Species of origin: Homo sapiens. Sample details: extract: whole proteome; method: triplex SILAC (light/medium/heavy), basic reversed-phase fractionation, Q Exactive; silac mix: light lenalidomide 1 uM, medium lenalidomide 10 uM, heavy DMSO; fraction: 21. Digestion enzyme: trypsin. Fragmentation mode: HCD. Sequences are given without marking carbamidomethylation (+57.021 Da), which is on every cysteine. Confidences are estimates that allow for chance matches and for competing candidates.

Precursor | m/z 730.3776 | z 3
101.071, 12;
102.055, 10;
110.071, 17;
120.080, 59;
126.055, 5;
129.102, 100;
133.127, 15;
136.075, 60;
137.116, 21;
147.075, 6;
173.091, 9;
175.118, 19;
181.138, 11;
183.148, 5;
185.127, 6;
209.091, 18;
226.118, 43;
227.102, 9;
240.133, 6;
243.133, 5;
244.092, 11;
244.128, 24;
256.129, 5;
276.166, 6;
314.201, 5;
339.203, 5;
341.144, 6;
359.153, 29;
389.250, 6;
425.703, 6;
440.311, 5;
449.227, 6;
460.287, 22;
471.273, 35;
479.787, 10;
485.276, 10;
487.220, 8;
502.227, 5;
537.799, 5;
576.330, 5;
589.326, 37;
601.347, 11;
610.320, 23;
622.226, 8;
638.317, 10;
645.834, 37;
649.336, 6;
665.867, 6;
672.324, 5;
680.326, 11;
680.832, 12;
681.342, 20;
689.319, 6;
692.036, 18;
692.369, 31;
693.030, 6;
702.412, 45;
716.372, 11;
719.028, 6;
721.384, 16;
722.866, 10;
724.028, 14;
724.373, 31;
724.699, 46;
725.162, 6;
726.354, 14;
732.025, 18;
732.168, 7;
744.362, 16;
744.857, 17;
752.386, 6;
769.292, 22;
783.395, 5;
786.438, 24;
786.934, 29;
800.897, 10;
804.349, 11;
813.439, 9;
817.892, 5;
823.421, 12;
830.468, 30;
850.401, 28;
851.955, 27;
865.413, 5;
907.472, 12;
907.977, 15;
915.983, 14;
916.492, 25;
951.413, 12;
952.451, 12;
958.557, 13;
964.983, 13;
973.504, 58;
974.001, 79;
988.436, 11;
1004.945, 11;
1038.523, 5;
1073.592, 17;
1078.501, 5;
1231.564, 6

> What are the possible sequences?
DKDQMLQEKDKQIEALTR, confident, 99%

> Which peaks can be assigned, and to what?
y16^2 13C = 974.001 | y16^2 = 973.504 | prec-17^3 = 724.699 | y6 = 702.412 | b2-18 = 226.118 | y5 = 589.326 | y8-17^2 = 471.273 | y17^3 13C = 692.369 | prec-18^3 = 724.373 | y7 = 830.468 | y13^2 13C = 786.934 | b3 = 359.153 | y14^2 = 851.955 | y15^2 13C = 916.492 | y13^2 = 786.438 | b2 = 244.128 | y4 = 460.287 | y1 = 175.118 | y17^3 = 692.036 | b12^2 13C = 744.857 | y9 = 1073.592 | b12^2 = 744.362 | y12-17^2 = 721.384 | y15-17^2 13C = 907.977 | y15^2 = 915.983 | y16-17^2 = 964.983 | y8 = 958.557 | immonium Q = 101.071 | y15-17^2 = 907.472 | b11^2 13C = 680.832 | y10^2 = 601.347 | b11^2 = 680.326 | int DQ = 244.092 | b8 = 988.436 | b13^2 = 800.897 | y8^2 = 479.787 | immonium E = 102.055 | y7-17 = 813.439 | b2-17 = 227.102 | b4 = 487.220 | b3-18 = 341.144 | int AL = 185.127 | y2 = 276.166 | y11^2 = 665.867 | b10 = 1231.564 | y3 = 389.250 | y16^3 = 649.336 | int IE = 243.133 | int MLQE = 502.227 | b14^2 = 865.413